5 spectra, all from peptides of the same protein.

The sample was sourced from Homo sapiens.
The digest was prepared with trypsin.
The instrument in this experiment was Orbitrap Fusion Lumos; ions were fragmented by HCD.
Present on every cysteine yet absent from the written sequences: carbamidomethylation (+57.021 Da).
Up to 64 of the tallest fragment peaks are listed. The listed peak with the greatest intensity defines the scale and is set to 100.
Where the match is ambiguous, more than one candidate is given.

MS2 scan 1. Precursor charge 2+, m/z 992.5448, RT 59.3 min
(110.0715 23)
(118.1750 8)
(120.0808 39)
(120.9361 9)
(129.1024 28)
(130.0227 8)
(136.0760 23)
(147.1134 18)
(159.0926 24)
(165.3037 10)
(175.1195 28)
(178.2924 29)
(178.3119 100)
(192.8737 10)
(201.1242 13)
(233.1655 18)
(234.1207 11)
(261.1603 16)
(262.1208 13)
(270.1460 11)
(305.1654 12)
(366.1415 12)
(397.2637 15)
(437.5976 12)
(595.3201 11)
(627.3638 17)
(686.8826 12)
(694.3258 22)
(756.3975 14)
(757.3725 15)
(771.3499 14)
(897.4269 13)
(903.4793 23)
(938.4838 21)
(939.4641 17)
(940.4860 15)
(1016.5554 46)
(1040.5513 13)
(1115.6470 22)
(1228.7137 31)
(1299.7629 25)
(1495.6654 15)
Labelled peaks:
immonium H: 110.0715
immonium F: 120.0808
y1-H2O: 129.1024
immonium Y: 136.0760
y1: 147.1134
a2: 233.1655
b2: 261.1603
y3: 397.2637
y5: 627.3638
y6: 756.3975
y7: 903.4793
y8: 1016.5554
y9: 1115.6470
y10: 1228.7137
y11: 1299.7629
Shortlist: {"LFFNYALVIFEMVHLK": 0.99}

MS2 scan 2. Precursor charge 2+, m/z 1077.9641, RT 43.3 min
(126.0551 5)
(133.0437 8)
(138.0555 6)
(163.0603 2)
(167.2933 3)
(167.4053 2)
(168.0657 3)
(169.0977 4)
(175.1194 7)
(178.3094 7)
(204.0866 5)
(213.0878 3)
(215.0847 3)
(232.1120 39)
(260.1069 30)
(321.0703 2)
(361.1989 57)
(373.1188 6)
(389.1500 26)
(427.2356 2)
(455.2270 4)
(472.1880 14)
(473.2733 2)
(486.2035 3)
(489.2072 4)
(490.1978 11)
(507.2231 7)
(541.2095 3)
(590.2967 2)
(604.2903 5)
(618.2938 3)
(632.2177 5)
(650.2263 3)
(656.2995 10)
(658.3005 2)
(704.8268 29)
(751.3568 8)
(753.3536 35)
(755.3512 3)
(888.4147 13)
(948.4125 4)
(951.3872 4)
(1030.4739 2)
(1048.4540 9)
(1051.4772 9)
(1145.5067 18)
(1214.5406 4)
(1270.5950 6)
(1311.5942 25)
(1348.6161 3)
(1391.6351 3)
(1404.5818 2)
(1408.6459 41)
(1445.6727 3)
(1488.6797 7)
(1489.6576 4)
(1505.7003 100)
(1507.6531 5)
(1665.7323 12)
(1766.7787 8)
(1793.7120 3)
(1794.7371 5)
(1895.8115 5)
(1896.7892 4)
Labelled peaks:
a1: 133.0437
y1: 175.1194
a2: 232.1120
b2: 260.1069
y2: 361.1989
b3: 389.1500
int PPPY: 455.2270
b4-H2O: 472.1880
b4: 490.1978
y4: 604.2903
int PPPYY: 618.2938
b5-H2O: 632.2177
b5: 650.2263
y9++: 656.2995
int PPYYH: 658.3005
y10++: 704.8268
y5: 751.3568
y11++: 753.3536
int PPPYYH: 755.3512
y6: 888.4147
y14++: 948.4125
y7: 1051.4772
y8: 1214.5406
y9: 1311.5942
b11: 1404.5818
y10: 1408.6459
y11-NH3: 1488.6797
y11: 1505.7003
y12: 1665.7323
y13: 1766.7787
b14: 1794.7371
y14: 1895.8115
Shortlist: {"CVETCPPPYYHFQDWR": 0.99}

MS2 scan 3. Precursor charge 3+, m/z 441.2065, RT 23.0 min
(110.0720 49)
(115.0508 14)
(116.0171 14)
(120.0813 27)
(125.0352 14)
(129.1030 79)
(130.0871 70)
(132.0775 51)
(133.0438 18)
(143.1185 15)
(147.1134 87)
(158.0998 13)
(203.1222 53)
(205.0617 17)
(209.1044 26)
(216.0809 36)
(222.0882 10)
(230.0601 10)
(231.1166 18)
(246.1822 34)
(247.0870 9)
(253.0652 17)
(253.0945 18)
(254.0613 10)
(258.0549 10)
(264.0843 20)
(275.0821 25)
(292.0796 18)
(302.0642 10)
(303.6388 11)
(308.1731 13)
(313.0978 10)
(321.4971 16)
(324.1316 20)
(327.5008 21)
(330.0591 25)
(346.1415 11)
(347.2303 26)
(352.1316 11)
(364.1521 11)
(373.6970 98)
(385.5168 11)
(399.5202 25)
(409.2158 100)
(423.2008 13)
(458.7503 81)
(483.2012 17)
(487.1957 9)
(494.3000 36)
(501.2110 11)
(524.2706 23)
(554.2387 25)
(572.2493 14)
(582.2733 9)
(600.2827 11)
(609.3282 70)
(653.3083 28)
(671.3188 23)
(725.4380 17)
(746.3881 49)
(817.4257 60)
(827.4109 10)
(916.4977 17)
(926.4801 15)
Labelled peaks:
immonium H: 110.0720
immonium F: 120.0813
y1-H2O: 129.1030
y1-NH3: 130.0871
immonium C(cam): 133.0438
y1: 147.1134
int MV-CO: 203.1222
int AH: 209.1044
int MV: 231.1166
y2: 246.1822
a2: 247.0870
int HD: 253.0945
b2-NH3: 258.0549
int CM-CO: 264.0843
b2: 275.0821
int CM: 292.0796
int VAH: 308.1731
int AHD: 324.1316
int DFT-H2O: 346.1415
y3: 347.2303
int DFT: 364.1521
y6++: 373.6970
y7++: 409.2158
int VAHD: 423.2008
y8++: 458.7503
y4: 494.3000
int HDFT: 501.2110
y9++: 524.2706
y5: 609.3282
y6: 746.3881
y7: 817.4257
y8: 916.4977
Shortlist: {"NCMVAHDFTVK": 0.99}

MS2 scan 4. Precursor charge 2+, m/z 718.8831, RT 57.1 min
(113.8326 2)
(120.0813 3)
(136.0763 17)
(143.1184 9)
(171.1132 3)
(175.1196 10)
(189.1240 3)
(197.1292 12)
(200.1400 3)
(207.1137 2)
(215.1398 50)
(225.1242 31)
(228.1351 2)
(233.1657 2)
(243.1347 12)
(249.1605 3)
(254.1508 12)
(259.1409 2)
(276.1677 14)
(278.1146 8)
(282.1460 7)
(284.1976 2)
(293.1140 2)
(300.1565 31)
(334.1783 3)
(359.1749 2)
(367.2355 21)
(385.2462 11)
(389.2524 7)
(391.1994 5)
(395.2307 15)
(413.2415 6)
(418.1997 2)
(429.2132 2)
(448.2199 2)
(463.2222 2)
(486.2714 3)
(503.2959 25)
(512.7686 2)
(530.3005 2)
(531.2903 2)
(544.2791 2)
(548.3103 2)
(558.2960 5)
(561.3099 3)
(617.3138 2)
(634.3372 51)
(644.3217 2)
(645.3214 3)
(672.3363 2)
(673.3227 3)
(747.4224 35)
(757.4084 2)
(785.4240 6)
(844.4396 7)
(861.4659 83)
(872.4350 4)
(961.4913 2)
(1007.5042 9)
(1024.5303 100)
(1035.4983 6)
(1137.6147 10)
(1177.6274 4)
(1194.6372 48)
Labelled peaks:
immonium Y: 136.0763
int LG-CO: 143.1184
int LG: 171.1132
y1: 175.1196
int NL-CO: 200.1400
a2: 215.1398
b2-H2O: 225.1242
int NL: 228.1351
b2: 243.1347
y2-NH3: 259.1409
y2: 276.1677
int YN: 278.1146
b3-H2O: 282.1460
int LGL: 284.1976
b3: 300.1565
int GLY: 334.1783
int NLM: 359.1749
a4: 385.2462
y3: 389.2524
int LYN: 391.1994
b4-H2O: 395.2307
b4: 413.2415
int GLYN: 448.2199
y4-NH3: 486.2714
y4: 503.2959
y8++: 512.7686
b5-H2O: 558.2960
y5-NH3: 617.3138
y5: 634.3372
b6-H2O: 672.3363
b6-NH3: 673.3227
y6: 747.4224
b7-H2O: 785.4240
y7-NH3: 844.4396
y7: 861.4659
y8-NH3: 1007.5042
y8: 1024.5303
y9: 1137.6147
y10: 1194.6372
Shortlist: {"ELGLYNLMNITR": 0.99}

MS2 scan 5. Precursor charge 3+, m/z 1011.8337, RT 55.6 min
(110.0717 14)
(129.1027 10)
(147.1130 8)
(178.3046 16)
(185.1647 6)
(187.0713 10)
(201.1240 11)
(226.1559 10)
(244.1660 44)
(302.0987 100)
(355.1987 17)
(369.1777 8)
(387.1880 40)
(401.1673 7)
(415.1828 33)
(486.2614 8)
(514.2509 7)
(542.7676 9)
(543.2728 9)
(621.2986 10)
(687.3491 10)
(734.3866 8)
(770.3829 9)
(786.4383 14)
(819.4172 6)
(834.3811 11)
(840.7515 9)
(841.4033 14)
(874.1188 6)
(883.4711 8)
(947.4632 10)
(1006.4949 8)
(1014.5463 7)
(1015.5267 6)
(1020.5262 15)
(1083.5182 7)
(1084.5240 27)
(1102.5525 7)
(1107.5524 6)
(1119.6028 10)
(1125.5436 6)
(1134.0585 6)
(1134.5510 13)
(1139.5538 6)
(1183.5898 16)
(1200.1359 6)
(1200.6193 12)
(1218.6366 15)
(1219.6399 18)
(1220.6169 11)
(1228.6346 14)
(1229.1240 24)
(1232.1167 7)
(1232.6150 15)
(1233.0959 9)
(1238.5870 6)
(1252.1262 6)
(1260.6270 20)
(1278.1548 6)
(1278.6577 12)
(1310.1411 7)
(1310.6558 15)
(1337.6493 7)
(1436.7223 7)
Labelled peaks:
immonium H: 110.0717
y1-H2O: 129.1027
y1: 147.1130
b2: 187.0713
int VT: 201.1240
y2-H2O: 226.1559
y2: 244.1660
b3: 302.0987
y3-H2O: 355.1987
a4: 387.1880
b4: 415.1828
b5: 514.2509
y8++: 542.7676
y8++ 13C: 543.2728
y5: 687.3491
y6-CH4SO: 770.3829
y6: 834.3811
y7-CH4SO: 883.4711
y7: 947.4632
y16-NH3++: 1006.4949
y8-CH4SO: 1020.5262
y17++: 1083.5182
y8: 1084.5240
y9-CH4SO: 1119.6028
y18-NH3++: 1125.5436
y18++: 1134.0585
b11: 1134.5510
y9: 1183.5898
y20++: 1232.1167
y20++ 13C: 1232.6150
y21-NH3++: 1252.1262
y21++: 1260.6270
y22-CH4SO++: 1278.1548
y22-CH4SO++ 13C: 1278.6577
y22++: 1310.1411
Shortlist: {"ADDIVGPVTHEIFENNVVHLM[Oxidation]WQEPK": 0.99}

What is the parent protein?
Insulin receptor (INSR, P06213).

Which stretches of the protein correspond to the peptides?
LFFNYALVIFEMVHLK (114-129), ELGLYNLMNITR (130-141), CVETCPPPYYHFQDWR (264-279), ADDIVGPVTHEIFENNVVHLMWQEPK (850-875), NCMVAHDFTVK (1164-1174).

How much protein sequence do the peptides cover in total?
Coverage by residue: 81 of 1382 (6%).